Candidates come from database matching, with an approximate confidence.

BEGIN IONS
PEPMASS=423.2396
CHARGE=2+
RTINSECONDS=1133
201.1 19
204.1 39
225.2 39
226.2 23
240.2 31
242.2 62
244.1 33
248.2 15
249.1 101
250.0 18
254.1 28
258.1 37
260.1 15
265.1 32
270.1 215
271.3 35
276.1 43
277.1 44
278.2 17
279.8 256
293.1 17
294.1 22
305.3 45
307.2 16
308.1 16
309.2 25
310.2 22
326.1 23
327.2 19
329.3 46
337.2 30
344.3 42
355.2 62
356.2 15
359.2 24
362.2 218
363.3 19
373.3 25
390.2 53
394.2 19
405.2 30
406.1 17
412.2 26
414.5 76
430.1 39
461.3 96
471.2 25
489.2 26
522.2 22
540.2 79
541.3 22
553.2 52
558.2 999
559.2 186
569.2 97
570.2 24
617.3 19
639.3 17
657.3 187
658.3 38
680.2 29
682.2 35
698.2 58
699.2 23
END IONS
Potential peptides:
1) STVPVGTGK | 0.99
Theoretical neutral mass: 844.4654 Da
Mass error: -0.9 ppm
Matched intensity: 57%
Bonds covered: 6 of 8
Taxon: Bacillus subtilis
Observed mass: 844.465 Da
Fragment annotation: y2 = 204.1, b3-H2O = 270.1, y6 2+ = 279.8, y3 = 305.3, y4-H2O = 344.3, y4 = 362.2, y4 iso1 = 363.3, y5 = 461.3, y6 = 558.2, y6 iso1 = 559.2, y7 = 657.3, y7 iso1 = 658.3

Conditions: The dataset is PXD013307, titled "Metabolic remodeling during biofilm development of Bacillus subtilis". Sample from Bacillus subtilis subsp. subtilis NCIB 3610 = ATCC 6051 = DSM 10. Recorded for this sample: strain: NCIB 3610; material: pellicle biofilm cells; time: 32 h. The digest was prepared with trypsin. MS2 fragmentation method: HCD. Fragments were measured at unit resolution, so match them within 0.5 m/z.